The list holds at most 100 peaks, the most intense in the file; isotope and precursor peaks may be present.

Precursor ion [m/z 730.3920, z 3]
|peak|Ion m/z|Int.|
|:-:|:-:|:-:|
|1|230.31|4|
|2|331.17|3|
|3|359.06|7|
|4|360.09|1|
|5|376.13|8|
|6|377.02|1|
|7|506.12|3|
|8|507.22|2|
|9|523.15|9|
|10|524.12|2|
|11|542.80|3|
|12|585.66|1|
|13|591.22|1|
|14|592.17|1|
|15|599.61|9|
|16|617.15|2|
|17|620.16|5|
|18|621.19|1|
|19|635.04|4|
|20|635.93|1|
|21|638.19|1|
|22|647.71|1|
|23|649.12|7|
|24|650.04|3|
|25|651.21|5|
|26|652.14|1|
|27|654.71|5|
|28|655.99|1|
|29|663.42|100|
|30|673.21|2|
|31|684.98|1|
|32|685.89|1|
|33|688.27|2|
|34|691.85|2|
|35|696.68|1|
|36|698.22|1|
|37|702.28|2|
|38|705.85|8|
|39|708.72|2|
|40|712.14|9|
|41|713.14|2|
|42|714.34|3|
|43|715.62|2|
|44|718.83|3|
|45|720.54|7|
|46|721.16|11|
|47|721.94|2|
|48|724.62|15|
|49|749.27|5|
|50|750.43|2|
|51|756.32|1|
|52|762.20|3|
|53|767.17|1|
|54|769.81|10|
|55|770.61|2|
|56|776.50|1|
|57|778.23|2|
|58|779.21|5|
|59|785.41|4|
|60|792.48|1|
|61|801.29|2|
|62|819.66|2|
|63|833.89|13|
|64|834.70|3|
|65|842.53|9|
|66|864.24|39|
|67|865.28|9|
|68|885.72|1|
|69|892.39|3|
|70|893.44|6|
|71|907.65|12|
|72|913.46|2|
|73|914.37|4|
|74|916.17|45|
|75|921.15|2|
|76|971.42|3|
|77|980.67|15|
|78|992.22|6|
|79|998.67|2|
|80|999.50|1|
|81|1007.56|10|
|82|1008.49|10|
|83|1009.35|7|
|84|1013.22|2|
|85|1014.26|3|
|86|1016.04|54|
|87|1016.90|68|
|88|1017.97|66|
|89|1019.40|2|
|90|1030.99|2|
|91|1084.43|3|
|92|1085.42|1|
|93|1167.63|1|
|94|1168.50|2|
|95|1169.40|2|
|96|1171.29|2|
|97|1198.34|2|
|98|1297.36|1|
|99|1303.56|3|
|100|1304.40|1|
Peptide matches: no reliable match

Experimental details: Biological source: Homo sapiens. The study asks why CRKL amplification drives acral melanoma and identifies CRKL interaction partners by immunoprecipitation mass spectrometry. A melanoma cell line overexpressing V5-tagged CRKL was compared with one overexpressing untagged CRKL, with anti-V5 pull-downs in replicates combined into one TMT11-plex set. Sample details: strain: WM3918; material: melanoma cells; genotype: CRKL overexpression; extract: anti-V5 immunoprecipitation; multiplexed groups: V5-tagged CRKL bait (6 replicates) and untagged CRKL control (5 replicates). Protease used: trypsin. Fragment spectra were generated by CID and measured on Orbitrap Fusion Lumos. Fragment tolerance: 0.5 m/z.